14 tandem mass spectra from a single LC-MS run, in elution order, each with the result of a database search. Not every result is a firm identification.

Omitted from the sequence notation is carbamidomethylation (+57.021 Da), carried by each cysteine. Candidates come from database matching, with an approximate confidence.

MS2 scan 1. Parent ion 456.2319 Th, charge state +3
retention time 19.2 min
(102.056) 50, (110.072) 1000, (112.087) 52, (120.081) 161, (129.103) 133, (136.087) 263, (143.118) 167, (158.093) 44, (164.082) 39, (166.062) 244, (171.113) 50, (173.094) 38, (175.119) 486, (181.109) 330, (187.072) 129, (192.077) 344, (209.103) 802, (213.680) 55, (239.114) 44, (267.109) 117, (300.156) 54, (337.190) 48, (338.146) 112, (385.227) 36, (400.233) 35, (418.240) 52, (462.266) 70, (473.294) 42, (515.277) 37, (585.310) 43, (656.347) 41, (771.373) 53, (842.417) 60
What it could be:
  AHEGLADAEAARR, high
Fragment annotation: [(102.056, "imm E"), (110.072, "imm H"), (112.087, "imm R-NH3"), (143.118, "GL-CO internal"), (158.093, "y1-NH3+"), (171.113, "GL internal"), (175.119, "y1+"), (181.109, "a2+"), (187.072, "EG internal"), (209.103, "b2+"), (239.114, "HE-CO internal"), (267.109, "HE internal"), (300.156, "EGL internal"), (337.190, "y6++"), (338.146, "b3+"), (385.227, "y3-NH3+"), (473.294, "y4+"), (515.277, "y10++"), (585.310, "y5-NH3+"), (656.347, "y6-NH3+"), (771.373, "y7-NH3+"), (842.417, "y8-NH3+")]

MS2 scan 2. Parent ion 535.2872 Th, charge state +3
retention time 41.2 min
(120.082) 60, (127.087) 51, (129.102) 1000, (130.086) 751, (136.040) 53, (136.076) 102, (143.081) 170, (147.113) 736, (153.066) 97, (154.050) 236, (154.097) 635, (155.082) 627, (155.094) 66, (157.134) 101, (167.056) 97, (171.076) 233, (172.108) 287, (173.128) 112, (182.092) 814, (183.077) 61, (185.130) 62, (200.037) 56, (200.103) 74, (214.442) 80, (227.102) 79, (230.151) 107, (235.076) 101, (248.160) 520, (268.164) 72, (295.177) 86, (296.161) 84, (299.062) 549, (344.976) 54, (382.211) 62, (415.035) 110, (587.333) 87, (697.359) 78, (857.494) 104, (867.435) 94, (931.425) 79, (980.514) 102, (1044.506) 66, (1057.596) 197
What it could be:
  QAISM[+15.9949]SINRPEITK, high
Fragment annotation: [(129.102, "y1-H2O+"), (130.086, "y1-NH3+"), (147.113, "y1+"), (157.134, "AI-CO internal"), (172.108, "a2+"), (182.092, "b2-H2O+"), (183.077, "b2-NH3+"), (185.130, "AI internal"), (200.103, "b2+"), (227.102, "PE internal"), (230.151, "y2-H2O+"), (235.076, "SM[+15.9949] internal"), (248.160, "y2+"), (295.177, "b3-H2O+"), (296.161, "b3-NH3+"), (382.211, "b4-H2O+"), (587.333, "y5+"), (857.494, "y7+"), (1057.596, "y9+")]

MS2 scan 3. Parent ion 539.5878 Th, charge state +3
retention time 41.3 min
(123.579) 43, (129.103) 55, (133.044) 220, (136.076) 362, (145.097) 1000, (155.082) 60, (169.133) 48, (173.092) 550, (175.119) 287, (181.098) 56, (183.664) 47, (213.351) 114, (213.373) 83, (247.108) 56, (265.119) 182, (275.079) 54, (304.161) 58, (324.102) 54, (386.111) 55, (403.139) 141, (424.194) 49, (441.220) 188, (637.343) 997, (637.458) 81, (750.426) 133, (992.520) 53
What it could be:
  TAEYCNQLPVHER, very high
Fragment annotation: [(133.044, "imm C(cam)"), (136.076, "imm Y"), (145.097, "a2+"), (155.082, "b2-H2O+"), (173.092, "b2+"), (175.119, "y1+"), (275.079, "CN internal"), (304.161, "y2+"), (324.102, "YC internal"), (403.139, "CNQ internal"), (424.194, "y3-NH3+"), (441.220, "y3+"), (637.343, "y5+"), (750.426, "y6+"), (992.520, "y8+")]

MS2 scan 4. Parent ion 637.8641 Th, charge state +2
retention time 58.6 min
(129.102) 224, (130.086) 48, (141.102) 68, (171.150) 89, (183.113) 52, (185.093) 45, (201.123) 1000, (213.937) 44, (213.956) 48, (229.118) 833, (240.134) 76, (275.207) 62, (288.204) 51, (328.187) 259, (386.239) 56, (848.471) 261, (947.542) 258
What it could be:
  DLVVTTLEEKK, high
Fragment annotation: [(129.102, "y1-H2O+"), (130.086, "y1-NH3+"), (201.123, "a2+"), (229.118, "b2+"), (275.207, "y2+"), (328.187, "b3+"), (386.239, "y3-H2O+"), (848.471, "y7+"), (947.542, "y8+")]

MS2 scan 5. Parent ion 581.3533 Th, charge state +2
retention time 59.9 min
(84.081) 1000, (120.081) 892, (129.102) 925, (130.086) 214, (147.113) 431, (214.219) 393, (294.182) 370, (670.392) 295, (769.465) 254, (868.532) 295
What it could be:
  RVTEIAVVFK, high
Fragment annotation: [(84.081, "imm K-NH3"), (120.081, "imm F"), (129.102, "y1-H2O+"), (130.086, "y1-NH3+"), (147.113, "y1+"), (294.182, "y2+"), (670.392, "b6+"), (769.465, "b7+"), (868.532, "b8+")]

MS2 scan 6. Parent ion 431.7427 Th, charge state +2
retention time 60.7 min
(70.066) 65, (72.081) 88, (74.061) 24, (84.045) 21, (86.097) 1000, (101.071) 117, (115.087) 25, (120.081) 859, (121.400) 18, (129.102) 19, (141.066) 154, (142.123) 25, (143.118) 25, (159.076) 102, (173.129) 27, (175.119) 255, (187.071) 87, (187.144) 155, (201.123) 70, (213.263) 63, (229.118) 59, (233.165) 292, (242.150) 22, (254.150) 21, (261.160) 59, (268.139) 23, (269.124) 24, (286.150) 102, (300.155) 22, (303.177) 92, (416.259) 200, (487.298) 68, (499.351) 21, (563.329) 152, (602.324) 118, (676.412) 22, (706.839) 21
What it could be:
  ADLFLQR, very high
Fragment annotation: [(84.045, "imm Q-NH3"), (86.097, "imm L/I"), (101.071, "imm Q"), (120.081, "imm F"), (159.076, "a2+"), (175.119, "y1+"), (187.071, "b2+"), (201.123, "DL-CO internal"), (229.118, "DL internal"), (233.165, "LF-CO internal"), (242.150, "LQ internal"), (261.160, "LF internal"), (286.150, "y2-NH3+"), (300.155, "b3+"), (303.177, "y2+"), (416.259, "y3+"), (563.329, "y4+"), (676.412, "y5+")]

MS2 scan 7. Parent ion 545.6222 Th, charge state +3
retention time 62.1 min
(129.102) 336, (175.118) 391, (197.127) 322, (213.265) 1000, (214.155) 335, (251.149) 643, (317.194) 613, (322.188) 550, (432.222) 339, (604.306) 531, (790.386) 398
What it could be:
  LHAPLEELQATDAAR, high
Fragment annotation: [(175.118, "y1+"), (251.149, "b2+"), (317.194, "y3+"), (322.188, "b3+"), (432.222, "y4+"), (604.306, "y6+")]

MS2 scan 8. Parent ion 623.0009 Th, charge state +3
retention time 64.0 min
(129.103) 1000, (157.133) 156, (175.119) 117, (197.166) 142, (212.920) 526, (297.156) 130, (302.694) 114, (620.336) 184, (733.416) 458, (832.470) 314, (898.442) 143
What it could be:
  KIDGMPGAAGHVLSTSLGR, low
Fragment annotation: [(175.119, "y1+"), (297.156, "PGAA internal"), (620.336, "y6+"), (733.416, "y7+"), (898.442, "b10+")]

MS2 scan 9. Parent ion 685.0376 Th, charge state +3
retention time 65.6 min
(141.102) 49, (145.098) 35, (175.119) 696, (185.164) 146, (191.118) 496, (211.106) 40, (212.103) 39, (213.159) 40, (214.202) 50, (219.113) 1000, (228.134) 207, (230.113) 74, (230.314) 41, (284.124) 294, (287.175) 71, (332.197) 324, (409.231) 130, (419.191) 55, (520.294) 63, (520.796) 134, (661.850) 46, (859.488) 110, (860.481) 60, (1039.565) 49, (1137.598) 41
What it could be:
  FAIVQTAPADYPTIRPHR, high
Fragment annotation: [(175.119, "y1+"), (185.164, "IV-CO internal"), (191.118, "a2+"), (212.103, "QT-H2O internal"), (213.159, "IV internal"), (219.113, "b2+"), (228.134, "VQ internal"), (230.113, "QT internal"), (284.124, "PAD internal"), (332.197, "b3+"), (409.231, "y3+"), (520.294, "y8++"), (661.850, "y11++"), (859.488, "y7-NH3+")]

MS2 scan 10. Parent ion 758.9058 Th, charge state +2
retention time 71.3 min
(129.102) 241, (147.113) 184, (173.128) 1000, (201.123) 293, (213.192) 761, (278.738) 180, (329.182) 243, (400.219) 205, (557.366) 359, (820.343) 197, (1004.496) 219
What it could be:
  SLQAIDATCPLVTK, high
Fragment annotation: [(129.102, "y1-H2O+"), (147.113, "y1+"), (173.128, "a2+"), (201.123, "b2+"), (329.182, "b3+"), (400.219, "b4+"), (557.366, "y5+")]

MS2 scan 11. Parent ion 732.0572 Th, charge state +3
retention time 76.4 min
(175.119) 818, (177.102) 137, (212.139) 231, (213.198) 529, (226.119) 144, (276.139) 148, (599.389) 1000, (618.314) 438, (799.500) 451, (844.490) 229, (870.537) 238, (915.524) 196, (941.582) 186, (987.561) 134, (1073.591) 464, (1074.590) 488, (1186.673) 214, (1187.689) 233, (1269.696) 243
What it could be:
  GIGPQSGGRDDAAAAASLPLTIR, high
Fragment annotation: [(175.119, "y1+"), (226.119, "PQ internal"), (599.389, "y5+"), (799.500, "y7+"), (870.537, "y8+"), (941.582, "y9+"), (1269.696, "y13+")]
Probable co-eluting peptide: KM[+15.9949]ISAALLGALSDR [z=2] - b2+ 276.139, b8+ 844.490, y9+ 915.524, y11+ 1073.591, y12+ 1186.673

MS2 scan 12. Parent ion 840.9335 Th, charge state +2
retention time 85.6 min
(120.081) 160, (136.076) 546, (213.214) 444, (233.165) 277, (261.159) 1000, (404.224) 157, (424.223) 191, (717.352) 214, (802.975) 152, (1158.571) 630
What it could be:
  LFYVPGSSLPTDGATR, high
Fragment annotation: [(120.081, "imm F"), (136.076, "imm Y"), (233.165, "a2+"), (261.159, "b2+"), (404.224, "y4+"), (424.223, "b3+"), (717.352, "y7+"), (1158.571, "y12+")]

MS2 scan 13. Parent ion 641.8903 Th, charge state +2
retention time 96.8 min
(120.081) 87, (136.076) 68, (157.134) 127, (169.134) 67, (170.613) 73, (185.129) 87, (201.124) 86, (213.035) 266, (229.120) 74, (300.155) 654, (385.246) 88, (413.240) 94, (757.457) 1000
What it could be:
  LADLLPVATLTR, high
Fragment annotation: [(157.134, "a2+"), (185.129, "b2+"), (201.124, "DL-CO internal"), (229.120, "DL internal"), (300.155, "b3+"), (385.246, "a4+"), (413.240, "b4+"), (757.457, "y7+")]

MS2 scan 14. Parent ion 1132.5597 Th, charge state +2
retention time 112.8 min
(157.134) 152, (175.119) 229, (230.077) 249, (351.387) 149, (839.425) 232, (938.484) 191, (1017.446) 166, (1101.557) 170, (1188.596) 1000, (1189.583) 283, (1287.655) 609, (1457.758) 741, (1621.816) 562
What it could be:
  LANDTEYGLVSYVYTESLAR, high
Fragment annotation: [(157.134, "a2+"), (175.119, "y1+"), (230.077, "ND internal"), (839.425, "y7+"), (938.484, "y8+"), (1101.557, "y9+"), (1188.596, "y10+"), (1287.655, "y11+"), (1457.758, "y13+")]

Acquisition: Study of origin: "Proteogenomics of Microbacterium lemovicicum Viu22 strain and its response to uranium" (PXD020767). Organism(s): Microbacterium sp. LEw-1055. Cleaved with trypsin. Data acquired on Q Exactive HF.